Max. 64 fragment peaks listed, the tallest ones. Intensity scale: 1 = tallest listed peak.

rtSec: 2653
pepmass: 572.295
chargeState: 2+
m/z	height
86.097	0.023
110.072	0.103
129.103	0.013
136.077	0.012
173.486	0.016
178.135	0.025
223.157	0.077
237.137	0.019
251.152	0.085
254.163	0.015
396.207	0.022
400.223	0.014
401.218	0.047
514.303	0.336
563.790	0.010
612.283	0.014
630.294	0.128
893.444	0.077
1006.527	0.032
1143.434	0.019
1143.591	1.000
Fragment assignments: 514.303 y4+ | 893.444 y7+ +YTD | 1006.527 y8+ +L | 251.152 b2+ +HL | 630.294 b5+ +YTD | 400.223 y3-NH3+ | 396.207 b3-H2O+ | 612.283 b5-H2O+ | 223.157 a2+ | 563.790 parent-NH3++ | 1143.591 parent+ | 254.163 int(PR) | 86.097 immonium L/I | 110.072 immonium H | 136.077 immonium Y
Peptide call: HLYTDPREI
Confidence in the match: good
Elemental formula: C51H78N14O16
Calculated mass: 1142.5720 Da
Intensity explained: 93%
Neutral mass: 1142.575 Da
Residues the ladder does not order: Y3-D5, P6-I9

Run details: The material is from Homo sapiens. No enzymatic digestion preceded the measurement of these peptides. Measured on Orbitrap Fusion.